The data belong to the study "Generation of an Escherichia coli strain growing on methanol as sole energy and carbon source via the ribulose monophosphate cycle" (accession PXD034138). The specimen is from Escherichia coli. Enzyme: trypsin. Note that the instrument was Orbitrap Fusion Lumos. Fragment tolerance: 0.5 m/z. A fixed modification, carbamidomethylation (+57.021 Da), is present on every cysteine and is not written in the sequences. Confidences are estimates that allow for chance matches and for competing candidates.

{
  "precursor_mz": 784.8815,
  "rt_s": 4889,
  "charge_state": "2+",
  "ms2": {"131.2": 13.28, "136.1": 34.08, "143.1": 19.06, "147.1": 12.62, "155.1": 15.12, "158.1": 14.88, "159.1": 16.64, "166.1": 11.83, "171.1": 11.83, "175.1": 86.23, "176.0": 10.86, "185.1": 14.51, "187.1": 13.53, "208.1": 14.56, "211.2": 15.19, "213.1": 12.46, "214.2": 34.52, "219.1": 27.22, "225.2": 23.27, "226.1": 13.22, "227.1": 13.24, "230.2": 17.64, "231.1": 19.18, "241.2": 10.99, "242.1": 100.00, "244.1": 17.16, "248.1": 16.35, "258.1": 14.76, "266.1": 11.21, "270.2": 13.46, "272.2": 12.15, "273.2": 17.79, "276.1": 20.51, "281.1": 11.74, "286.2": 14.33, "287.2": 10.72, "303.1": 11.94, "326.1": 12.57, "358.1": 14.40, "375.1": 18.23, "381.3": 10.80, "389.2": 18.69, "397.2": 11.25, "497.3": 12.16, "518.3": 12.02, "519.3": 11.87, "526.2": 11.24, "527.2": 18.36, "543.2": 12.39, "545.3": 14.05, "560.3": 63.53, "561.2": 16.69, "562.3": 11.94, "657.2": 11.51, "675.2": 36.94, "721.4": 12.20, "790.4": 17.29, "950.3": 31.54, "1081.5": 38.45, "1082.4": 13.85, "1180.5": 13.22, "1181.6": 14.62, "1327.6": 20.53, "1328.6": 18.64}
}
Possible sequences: {"IQFVMCDDGSLKR": "confident, 99%"}
Modifications: only the fixed ones | Formula: C66H109N19O21S2 | Calculated monoisotopic mass: 1567.7487 Da | Explained intensity: 46% | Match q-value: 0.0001 | From protein: Recombination-associated protein RdgC (rdgC, Q8XEA1) | Protein positions: 240-252 | Taxon: Escherichia coli | Precursor neutral mass: 1567.748 Da
Ion assignments:
242.1: b2
175.1: y1
560.3: y5
1081.5: y9
675.2: y6
214.2: a2
950.3: y8
225.2: b2-NH3
1327.6: y11
389.2: b3
1328.6: y11 isotope
790.4: y7
561.2: y5 isotope
158.1: y1-NH3
286.2: y2-NH3
1082.4: y9 isotope
1180.5: y10
303.1: y2